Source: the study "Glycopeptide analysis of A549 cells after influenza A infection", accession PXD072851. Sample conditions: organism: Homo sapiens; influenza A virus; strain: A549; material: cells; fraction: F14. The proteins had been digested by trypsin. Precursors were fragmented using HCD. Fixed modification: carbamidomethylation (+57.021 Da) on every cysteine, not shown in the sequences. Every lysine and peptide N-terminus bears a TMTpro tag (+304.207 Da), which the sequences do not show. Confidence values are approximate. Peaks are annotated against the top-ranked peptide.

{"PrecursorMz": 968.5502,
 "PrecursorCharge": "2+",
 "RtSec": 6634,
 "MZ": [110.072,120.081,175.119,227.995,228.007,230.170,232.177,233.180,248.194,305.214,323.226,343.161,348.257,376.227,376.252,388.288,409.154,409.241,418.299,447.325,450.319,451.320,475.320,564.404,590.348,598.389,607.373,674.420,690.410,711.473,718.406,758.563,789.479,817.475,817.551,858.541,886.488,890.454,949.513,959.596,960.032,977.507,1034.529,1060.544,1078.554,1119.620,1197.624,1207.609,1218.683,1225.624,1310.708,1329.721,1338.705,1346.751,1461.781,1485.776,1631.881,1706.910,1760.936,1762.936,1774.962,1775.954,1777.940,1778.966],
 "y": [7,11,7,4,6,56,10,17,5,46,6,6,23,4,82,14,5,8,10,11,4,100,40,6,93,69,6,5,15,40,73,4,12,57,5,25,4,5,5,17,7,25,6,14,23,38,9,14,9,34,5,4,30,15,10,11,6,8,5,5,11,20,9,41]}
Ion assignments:
- y1 +K, 451.320
- y2 +F, 598.389
- y3 +L, 711.473
- y4 +F, 858.541
- y5 +T, 959.596
- y6 +C, 1119.620
- y7 +V, 1218.683
- y8 +Q, 1346.751
- y9 +D, 1461.781
- b1 +A, 376.252
- b2 +V, 475.320
- b3 +D, 590.348
- b4 +Q, 718.406
- b5 +V, 817.475
- b6 +C, 977.507
- b7 +T, 1078.554
- b8 +F, 1225.624
- b9 +L, 1338.705
- b10 +F, 1485.776
- y8-NH3, 1329.721
- b7-H2O, 1060.544
- b8-H2O, 1207.609
- a1, 348.257
- a2, 447.325
- a4, 690.410
- a5, 789.479
- a6, 949.513
- a8, 1197.624
- a9, 1310.708
- parent-NH3^2, 960.032
- internal VDQ, 343.161
- internal CTF, 409.154
- imm. F, 120.081
- cleaved tag, 305.214
Call: AVDQVCTFLFK
ID confidence: 99%
Mods: only the fixed ones | Theoretical neutral mass: 1935.0785 Da | Matched intensity: 76% | Bond coverage: 10 of 10 | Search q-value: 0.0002 | Species: Homo sapiens | Measured neutral mass: 1935.086 Da